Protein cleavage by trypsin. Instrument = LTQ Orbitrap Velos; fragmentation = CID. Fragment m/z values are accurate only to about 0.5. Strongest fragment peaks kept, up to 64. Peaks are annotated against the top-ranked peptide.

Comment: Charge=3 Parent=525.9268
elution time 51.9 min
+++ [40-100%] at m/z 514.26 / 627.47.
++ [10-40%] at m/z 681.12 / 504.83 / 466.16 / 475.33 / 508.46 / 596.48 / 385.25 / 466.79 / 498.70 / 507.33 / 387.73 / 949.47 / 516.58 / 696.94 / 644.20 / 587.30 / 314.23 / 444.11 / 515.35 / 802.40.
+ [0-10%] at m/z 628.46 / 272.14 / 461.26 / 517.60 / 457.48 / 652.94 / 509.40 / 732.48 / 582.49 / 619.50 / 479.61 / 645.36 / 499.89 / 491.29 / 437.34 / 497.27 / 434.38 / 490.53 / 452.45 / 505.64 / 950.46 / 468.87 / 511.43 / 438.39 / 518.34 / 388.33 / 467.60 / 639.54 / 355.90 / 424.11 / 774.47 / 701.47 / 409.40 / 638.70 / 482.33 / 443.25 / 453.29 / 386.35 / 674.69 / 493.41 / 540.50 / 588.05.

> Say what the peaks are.
y(2) +PR 272.14, y(3) +I 385.25, y(4) +E 514.26, y(5) +I 627.47, y(5) 2+ 314.23, y(6) +M(+15.99) 774.47, y(6) 2+ 387.73, y(8) 2+ +GT 466.79, b(5) 644.20, b(7) +GT 802.40, b(8) +M(+15.99) 949.47, b(8) 2+ 475.33, b(10) 2+ +IE 596.48, b(11) 2+ +I 652.94, b(10)-H2O 2+ 587.30, y(3) isotope 386.35, y(4) isotope 515.35, y(5) isotope 628.46, b(5) isotope 645.36, b(8) isotope 950.46

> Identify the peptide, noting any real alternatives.
IDHMFGTM(+15.99)IEIPR
ID confidence: secure

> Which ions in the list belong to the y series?
y2, y3, y4, y5, y6 and y8.

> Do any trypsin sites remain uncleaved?
Zero missed sites.

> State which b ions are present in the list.
b5, b7, b8, b10 and b11.

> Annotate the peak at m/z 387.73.
The peak at m/z 387.73 is y(6) 2+: the last 6 residues (MIEIPR), charge 2+.